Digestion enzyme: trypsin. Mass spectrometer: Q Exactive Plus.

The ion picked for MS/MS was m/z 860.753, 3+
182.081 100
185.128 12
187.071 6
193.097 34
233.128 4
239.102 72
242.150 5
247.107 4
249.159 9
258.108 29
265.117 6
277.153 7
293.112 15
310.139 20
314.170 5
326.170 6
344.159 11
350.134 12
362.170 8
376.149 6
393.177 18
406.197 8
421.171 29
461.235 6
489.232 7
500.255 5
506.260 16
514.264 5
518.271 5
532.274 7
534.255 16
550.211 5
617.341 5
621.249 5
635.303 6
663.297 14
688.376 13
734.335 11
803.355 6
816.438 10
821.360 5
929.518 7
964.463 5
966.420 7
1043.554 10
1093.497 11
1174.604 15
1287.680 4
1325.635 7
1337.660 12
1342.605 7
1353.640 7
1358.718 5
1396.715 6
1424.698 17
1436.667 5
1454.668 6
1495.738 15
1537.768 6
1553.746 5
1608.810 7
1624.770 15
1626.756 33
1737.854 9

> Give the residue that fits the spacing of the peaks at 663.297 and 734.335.
For a gap of 71.038, the match is alanine (A), with residue mass 71.037.

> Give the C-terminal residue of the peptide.
It is tyrosine (Y).

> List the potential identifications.
  AGEYIEASYMNLQRPYTVAIAGY (99%)

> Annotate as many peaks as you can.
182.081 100 y1
185.128 12 internal AI
187.071 6 internal GE
193.097 34 unassigned
233.128 4 unassigned
239.102 72 y2
242.150 5 internal LQ
247.107 4 internal YT-H2O
249.159 9 internal YI-CO
258.108 29 b3
265.117 6 internal YT
277.153 7 internal YI
293.112 15 internal EY
310.139 20 y3
314.170 5 internal IEA
326.170 6 unassigned
344.159 11 internal PYT-H2O
350.134 12 internal GEY
362.170 8 internal PYT
376.149 6 unassigned
393.177 18 a4
406.197 8 internal EYI
421.171 29 b4
461.235 6 internal PYTV
489.232 7 unassigned
500.255 5 unassigned
506.260 16 a5
514.264 5 unassigned
518.271 5 internal RPYT
532.274 7 internal PYTVA
534.255 16 b5
550.211 5 unassigned
617.341 5 unassigned
621.249 5 unassigned
635.303 6 a6
663.297 14 b6
688.376 13 unassigned
734.335 11 b7
803.355 6 b8-H2O
816.438 10 unassigned
821.360 5 b8
929.518 7 unassigned
964.463 5 unassigned
966.420 7 b9-H2O
1043.554 10 unassigned
1093.497 11 unassigned
1174.604 15 unassigned
1287.680 4 unassigned
1325.635 7 unassigned
1337.660 12 unassigned
1342.605 7 b12
1353.640 7 unassigned
1358.718 5 unassigned
1396.715 6 unassigned
1424.698 17 unassigned
1436.667 5 unassigned
1454.668 6 unassigned
1495.738 15 unassigned
1537.768 6 unassigned
1553.746 5 unassigned
1608.810 7 unassigned
1624.770 15 unassigned
1626.756 33 b14
1737.854 9 unassigned

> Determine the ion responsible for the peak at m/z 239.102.
m/z: 239.102 | Ion: y2 | Description: the last 2 residues (GY), charge 1+

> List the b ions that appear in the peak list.
b3, b4, b5, b6, b7, b8, b12 and b14.

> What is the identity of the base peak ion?
The peak at m/z 182.081 is assigned to y1, which represents the last residue (Y), charge 1+.

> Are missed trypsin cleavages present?
Zero.